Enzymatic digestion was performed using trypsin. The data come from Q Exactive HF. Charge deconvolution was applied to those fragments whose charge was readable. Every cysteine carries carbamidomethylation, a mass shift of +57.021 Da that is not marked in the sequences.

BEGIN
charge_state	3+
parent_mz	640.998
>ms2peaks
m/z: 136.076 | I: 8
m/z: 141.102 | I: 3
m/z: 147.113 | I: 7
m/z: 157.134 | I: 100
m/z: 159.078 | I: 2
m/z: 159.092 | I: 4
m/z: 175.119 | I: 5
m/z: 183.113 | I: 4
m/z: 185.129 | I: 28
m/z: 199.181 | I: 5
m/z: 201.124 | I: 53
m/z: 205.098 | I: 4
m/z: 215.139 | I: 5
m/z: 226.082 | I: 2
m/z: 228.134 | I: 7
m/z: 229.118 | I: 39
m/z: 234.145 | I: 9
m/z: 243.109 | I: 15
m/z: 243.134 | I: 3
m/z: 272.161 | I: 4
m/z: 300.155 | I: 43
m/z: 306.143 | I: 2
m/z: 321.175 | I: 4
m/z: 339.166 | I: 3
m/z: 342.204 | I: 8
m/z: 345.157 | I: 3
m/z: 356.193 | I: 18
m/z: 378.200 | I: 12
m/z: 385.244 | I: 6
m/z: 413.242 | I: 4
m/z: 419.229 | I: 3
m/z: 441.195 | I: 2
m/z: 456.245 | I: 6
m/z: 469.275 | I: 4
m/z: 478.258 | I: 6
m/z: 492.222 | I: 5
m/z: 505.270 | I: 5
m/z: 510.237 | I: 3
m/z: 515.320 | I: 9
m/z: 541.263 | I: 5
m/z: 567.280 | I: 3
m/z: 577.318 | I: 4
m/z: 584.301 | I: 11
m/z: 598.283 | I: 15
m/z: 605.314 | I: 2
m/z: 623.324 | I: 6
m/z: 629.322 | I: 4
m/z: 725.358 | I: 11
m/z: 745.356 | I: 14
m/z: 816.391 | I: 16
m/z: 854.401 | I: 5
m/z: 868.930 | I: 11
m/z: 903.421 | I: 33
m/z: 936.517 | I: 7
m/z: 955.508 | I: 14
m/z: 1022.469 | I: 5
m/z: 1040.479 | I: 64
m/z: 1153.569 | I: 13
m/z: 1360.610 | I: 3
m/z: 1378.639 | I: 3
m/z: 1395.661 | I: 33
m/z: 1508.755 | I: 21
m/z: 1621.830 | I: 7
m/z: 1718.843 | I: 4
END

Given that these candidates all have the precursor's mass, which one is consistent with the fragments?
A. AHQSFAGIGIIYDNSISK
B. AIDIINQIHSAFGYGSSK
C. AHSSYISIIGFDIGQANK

B, sequence AIDIINQIHSAFGYGSSK. Matched b and y ion counts: 2 for A, 18 for B and 1 for C.

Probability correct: 99%
Peak identities:
ion	m/z
y1	147.113
y2	234.145
y3	321.175
y4	378.200
y5	541.263
y6	598.283
y7	745.356
y8	816.391
y9	903.421
y10	1040.479
y11	1153.569
y13	1395.661
y14	1508.755
y15	1621.830
y16^2+	868.930
b2	185.129
b3	300.155
b4	413.242
y10-18	1022.469
y13-17	1378.639
y16-18	1718.843
a2	157.134
a3	272.161
a4	385.244
internal SA	159.078
internal ID-28	201.124
internal FG	205.098
internal IN	228.134
internal ID	229.118
internal NQ	243.109
internal SAF	306.143
internal IDI	342.204
internal INQ	356.193
internal DIIN	456.245
internal IINQ	469.275
imm. Y	136.076